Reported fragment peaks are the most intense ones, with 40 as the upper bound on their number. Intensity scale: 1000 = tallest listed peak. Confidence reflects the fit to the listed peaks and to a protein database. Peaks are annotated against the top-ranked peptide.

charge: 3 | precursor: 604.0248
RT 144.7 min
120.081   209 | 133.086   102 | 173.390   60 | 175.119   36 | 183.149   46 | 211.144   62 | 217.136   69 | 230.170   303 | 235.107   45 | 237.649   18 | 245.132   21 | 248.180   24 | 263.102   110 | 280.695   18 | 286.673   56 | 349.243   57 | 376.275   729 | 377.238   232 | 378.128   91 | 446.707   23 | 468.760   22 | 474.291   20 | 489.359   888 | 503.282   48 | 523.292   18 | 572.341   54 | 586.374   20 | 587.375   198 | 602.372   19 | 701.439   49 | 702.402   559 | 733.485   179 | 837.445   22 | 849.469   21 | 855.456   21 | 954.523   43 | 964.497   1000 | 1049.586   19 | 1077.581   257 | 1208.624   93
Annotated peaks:
y1	376.275
y2	489.359
y4	733.485
b1	377.238
b2	474.291
b3	587.375
b4	702.402
b5	849.469
b6	964.497
b7	1077.581
b8	1208.624
a1	349.243
a7	1049.586
internal PI-CO	183.149
internal PI	211.144
internal LM-CO	217.136
internal DF-CO	235.107
internal LM	245.132
internal DF	263.102
internal DFD	378.128
imm F	120.081
whole tag	230.170
Best match: (tmt)-FPIDFDLMILK(tmt) - 99%
PTMs: a TMT 6/10/11-plex tag on the N-terminus and a TMT 6/10/11-plex tag on K11
Theoretical neutral mass: 1809.0516 Da
Precursor error: +0.5 ppm
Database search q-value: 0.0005
Organism: Drosophila melanogaster
Neutral mass: 1809.053 Da

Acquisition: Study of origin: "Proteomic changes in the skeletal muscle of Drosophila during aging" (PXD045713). The origin of the sample is Drosophila melanogaster. The sample: run type: fraction series; strain: w1118; material: thorax (skeletal muscle), male; mixed conditions: age 1 week and 8 weeks; fraction: 14. Protease for the digest: trypsin. Fragment spectra were generated by HCD and measured on Orbitrap Fusion.